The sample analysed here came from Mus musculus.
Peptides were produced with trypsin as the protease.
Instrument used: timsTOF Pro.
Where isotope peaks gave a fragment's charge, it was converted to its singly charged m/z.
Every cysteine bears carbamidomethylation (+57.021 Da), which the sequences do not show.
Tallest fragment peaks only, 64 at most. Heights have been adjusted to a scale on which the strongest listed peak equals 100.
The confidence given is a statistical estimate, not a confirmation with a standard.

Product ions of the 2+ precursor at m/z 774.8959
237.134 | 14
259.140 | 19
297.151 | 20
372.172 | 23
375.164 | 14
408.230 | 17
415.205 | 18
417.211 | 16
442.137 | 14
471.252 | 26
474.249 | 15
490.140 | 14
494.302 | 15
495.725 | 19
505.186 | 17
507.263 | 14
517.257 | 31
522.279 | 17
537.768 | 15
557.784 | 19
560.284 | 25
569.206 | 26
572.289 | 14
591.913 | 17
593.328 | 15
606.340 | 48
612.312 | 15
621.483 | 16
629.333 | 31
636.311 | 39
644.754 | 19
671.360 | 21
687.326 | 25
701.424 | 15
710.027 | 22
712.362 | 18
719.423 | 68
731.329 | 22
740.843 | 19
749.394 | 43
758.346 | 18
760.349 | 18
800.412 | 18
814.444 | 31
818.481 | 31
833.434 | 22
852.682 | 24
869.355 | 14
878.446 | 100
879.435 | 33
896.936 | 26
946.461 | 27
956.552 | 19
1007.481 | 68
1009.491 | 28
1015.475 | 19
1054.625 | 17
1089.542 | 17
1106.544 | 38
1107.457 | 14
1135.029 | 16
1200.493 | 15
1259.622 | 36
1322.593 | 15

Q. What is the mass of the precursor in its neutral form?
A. Using (m/z − 1.00728) × 2, the mass is 1547.777 Da.

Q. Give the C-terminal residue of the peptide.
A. Arginine [R].

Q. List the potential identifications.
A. LLSEVEELNM[Oxidation]SLR
Confidence: 99%

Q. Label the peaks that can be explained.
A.
m/z 522.279: y4
m/z 636.311: y5
m/z 749.394: y6
m/z 878.446: y7
m/z 1007.481: y8
m/z 1106.544: y9
m/z 671.360: b6
m/z 800.412: b7
m/z 814.444: y7-64
m/z 495.725: y8-17^2
m/z 1089.542: y9-17

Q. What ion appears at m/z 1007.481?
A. Ion: y8. m/z: 1007.481. Corresponds to the last 8 residues (EELNMSLR), charge 1+.

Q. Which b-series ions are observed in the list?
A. b6 and b7.

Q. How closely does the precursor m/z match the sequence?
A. The calculated m/z is 774.9005, so the error is -6.0 ppm.